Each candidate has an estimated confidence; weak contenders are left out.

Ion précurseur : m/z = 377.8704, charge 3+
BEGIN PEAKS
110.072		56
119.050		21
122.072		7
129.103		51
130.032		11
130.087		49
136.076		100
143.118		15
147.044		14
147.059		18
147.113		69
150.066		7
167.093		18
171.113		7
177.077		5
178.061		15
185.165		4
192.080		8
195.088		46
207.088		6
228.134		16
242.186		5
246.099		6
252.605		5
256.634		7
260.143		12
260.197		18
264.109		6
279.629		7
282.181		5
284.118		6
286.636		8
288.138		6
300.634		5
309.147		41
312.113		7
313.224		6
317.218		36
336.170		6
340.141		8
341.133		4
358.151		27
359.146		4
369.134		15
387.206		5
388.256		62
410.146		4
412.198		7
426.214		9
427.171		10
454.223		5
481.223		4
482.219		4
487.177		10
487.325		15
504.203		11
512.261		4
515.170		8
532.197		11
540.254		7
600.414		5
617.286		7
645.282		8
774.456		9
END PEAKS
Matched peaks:
  136.076 imm Y
  147.113 y1
  388.256 y4
  110.072 imm H
  129.103 y1-H2O
  130.087 y1-NH3
  195.088 internal GH
  317.218 y3
  358.151 b3
  167.093 internal GH-CO
  260.197 y2
  228.134 internal VAG
  487.325 y5
  143.118 internal VA-CO
  369.134 internal GHC[Propionamide]
  260.143 internal C[Propionamide]L-CO
  532.197 b4
  504.203 a4
  774.456 y7
  340.141 b3-H2O
  645.282 b5
  312.113 internal HC[Propionamide]
  171.113 internal VA
  617.286 a5
  284.118 internal HC[Propionamide]-CO
  288.138 internal C[Propionamide]L
  242.186 y2-H2O
  600.414 y6
  387.206 internal C[Propionamide]LV
  482.219 internal GHC[Propionamide]L
Peptide candidates:
1. YGHC[Propionamide]LVAGLK: 0.90
Intensity explained: 70%; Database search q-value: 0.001; Residues the ladder does not order: Y1-H3

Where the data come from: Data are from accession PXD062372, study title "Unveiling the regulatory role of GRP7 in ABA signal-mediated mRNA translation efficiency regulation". The biological source of the sample is Arabidopsis thaliana. Conditions of this sample: material: seedlings, 3 days old; strain: Col-0; genotype: pACTIN2::FLAG-eL18y transgenic; extract: anti-FLAG immunoprecipitate; method: in-gel digest, nanoLC-MS/MS Q Exactive. Enzymatic digestion was performed using trypsin. Tandem mass spectra were obtained by HCD.